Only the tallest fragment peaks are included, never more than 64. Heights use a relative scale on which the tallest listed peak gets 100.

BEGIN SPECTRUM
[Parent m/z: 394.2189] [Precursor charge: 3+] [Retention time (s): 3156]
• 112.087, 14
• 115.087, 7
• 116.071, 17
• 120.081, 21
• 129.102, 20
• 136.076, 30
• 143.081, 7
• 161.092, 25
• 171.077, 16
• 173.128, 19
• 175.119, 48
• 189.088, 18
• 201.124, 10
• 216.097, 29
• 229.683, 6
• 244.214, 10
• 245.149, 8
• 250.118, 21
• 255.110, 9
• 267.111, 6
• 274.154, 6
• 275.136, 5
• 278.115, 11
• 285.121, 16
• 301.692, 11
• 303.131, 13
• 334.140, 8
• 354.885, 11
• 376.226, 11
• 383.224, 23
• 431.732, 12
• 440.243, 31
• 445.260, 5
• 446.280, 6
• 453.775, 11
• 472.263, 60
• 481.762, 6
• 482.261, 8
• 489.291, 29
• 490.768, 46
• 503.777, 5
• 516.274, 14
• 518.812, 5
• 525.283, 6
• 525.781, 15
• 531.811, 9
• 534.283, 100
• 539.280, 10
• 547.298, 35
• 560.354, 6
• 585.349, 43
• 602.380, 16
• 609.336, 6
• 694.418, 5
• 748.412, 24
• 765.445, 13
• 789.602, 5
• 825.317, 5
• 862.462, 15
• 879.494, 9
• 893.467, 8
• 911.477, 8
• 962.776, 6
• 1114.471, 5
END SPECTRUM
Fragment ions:
* 175.119 = y_1 +R
* 489.291 = y_4 +GTR
* 245.149 = y_4++
* 602.380 = y_5 +L
* 301.692 = y_5++
* 765.445 = y_6 +Y
* 383.224 = y_6++
* 879.494 = y_7 +N
* 440.243 = y_7++
* 490.768 = y_8++ +T
* 534.283 = y_9++ +S
* 201.124 = b_2 +LS
* 503.777 = b_9++
* 472.263 = y_4-NH3
* 585.349 = y_5-NH3
* 748.412 = y_6-NH3
* 862.462 = y_7-NH3
* 431.732 = y_7-NH3++
* 481.762 = y_8-H2O++
* 482.261 = y_8-NH3++
* 525.283 = y_9-H2O++
* 173.128 = a_2
* 161.092 = int ST-CO
* 171.077 = int ST-H2O
* 189.088 = int ST
* 216.097 = int TN
* 250.118 = int NY-CO
* 278.115 = int NY
* 285.121 = int STN-H2O
* 303.131 = int STN
* 112.087 = imm R-NH3
* 136.076 = imm Y
Candidates: {"LSTNYLGTRR": "99%"}
Formula: C50H85N17O16
Precursor mass error: -1.0 ppm
Intensity explained: 70%
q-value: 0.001
Source protein: LETM1 domain-containing protein 1 (LETMD1, Q6P1Q0)
Protein positions: 351-360
Species: Homo sapiens
Residues whose order the peaks leave open: G7-R9

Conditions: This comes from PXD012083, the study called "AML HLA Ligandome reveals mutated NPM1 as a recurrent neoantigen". The sample originates from Homo sapiens. Recorded for this sample: material: peripheral blood mononuclear cells; clinical group: acute myeloid leukemia; extract: HLA-bound peptides (immunoprecipitation). No protease was used to prepare these peptides. The fragments were produced by HCD.